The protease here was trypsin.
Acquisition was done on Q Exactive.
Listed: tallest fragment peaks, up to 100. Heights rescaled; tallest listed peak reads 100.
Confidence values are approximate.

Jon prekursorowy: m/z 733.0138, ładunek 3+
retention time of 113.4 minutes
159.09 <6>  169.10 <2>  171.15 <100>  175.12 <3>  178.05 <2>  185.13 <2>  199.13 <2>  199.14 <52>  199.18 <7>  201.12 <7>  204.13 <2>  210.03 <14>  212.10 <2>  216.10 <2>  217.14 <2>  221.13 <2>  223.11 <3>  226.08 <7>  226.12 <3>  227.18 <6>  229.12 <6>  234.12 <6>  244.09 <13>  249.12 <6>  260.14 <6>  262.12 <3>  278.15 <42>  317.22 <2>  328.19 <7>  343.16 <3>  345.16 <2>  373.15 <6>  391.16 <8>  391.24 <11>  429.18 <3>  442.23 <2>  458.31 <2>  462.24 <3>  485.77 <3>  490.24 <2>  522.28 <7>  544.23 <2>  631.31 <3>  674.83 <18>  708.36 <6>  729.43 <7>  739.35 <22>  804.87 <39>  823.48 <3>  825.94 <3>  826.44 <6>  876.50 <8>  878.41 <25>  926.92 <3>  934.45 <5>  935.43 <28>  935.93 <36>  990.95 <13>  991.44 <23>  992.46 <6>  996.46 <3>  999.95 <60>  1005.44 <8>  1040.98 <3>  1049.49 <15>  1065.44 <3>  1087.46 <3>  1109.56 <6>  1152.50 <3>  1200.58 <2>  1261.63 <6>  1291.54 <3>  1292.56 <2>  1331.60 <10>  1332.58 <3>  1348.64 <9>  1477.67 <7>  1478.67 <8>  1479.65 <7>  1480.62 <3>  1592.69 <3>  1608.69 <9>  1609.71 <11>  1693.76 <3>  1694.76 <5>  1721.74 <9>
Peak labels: a2 = 171.15, y16++ = 999.95, b2 = 199.14, y2 = 278.15, y13++ = 804.87, y15++ 13C = 935.93, y15++ = 935.43, y14++ = 878.41, y16-NH3++ = 991.44, y12++ = 739.35, y11++ = 674.83, y17++ = 1049.49, y16-H2O++ = 990.95, internal EN = 244.09, y3 = 391.24, y11 = 1348.64, internal ENF = 391.16, internal EN-H2O = 226.08, b3 = 328.19, y4 = 522.28, internal VE-CO = 201.12, imm. W = 159.09, y5 = 708.36, internal ENF-H2O = 373.15, internal VE = 229.12, y10 = 1261.63, y2-H2O = 260.14, internal NF-CO = 234.12, y7 = 934.45, internal NF = 262.12, internal VEN = 343.16, y15-NH3++ = 926.92, y10++ = 631.31, y17-NH3++ = 1040.98, internal EN-CO = 216.10, b4 = 442.23
Best candidate: VVENFMESGNRPEWMIMK (prob. 0.99)
PTMs: none
Chemical formula: C96H149N25O28S3
Calculated mass: 2196.0166 Da
Share of listed intensity explained: 73%
Backbone bonds with an ion: 13 of 17